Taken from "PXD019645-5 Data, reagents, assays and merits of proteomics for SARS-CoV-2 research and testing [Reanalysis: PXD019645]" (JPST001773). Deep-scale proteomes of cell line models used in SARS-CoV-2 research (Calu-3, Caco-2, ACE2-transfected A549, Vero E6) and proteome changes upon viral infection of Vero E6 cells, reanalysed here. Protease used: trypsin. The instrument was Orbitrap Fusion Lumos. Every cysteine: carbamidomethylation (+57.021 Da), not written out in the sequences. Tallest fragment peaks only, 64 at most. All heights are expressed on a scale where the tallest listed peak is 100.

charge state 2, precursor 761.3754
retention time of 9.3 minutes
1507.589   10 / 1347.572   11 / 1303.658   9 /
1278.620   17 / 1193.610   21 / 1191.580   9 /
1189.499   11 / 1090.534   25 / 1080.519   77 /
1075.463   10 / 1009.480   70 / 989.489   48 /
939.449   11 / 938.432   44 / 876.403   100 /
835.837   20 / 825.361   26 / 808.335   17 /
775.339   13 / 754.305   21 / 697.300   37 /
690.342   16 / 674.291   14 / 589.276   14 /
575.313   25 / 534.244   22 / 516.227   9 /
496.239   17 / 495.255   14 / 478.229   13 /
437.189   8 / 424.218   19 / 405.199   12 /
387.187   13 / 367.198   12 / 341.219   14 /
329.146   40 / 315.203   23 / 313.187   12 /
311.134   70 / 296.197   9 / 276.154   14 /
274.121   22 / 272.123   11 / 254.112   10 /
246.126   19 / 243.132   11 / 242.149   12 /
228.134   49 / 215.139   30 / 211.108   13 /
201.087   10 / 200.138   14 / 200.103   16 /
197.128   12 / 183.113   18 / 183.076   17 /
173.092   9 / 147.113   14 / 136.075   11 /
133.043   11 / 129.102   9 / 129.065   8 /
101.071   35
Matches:
1. EAQLAALQYEEEK [99%]
Molecular formula: C66H104N16O25
Precursor error: +0.3 ppm
Explained intensity: 50%
Bonds covered: 11 of 12
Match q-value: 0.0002
Fragment ions:
101.071 → Imm-Q
129.102 → y1-18
136.075 → Imm-Y
147.113 → y1
173.092 → a2
183.076 → b2-18
200.103 → int AQ
201.087 → b2
242.149 → int QL
276.154 → y2
311.134 → b3-18
313.187 → int AQL
329.146 → b3
387.187 → y3-18
405.199 → y3
424.218 → b4-18
495.255 → b5-18
496.239 → b5-17
516.227 → y4-18
534.244 → y4
697.300 → y5
808.335 → y6-17
825.361 → y6
938.432 → y7
1009.480 → y8
1080.519 → y9
1193.610 → y10
1303.658 → y11-18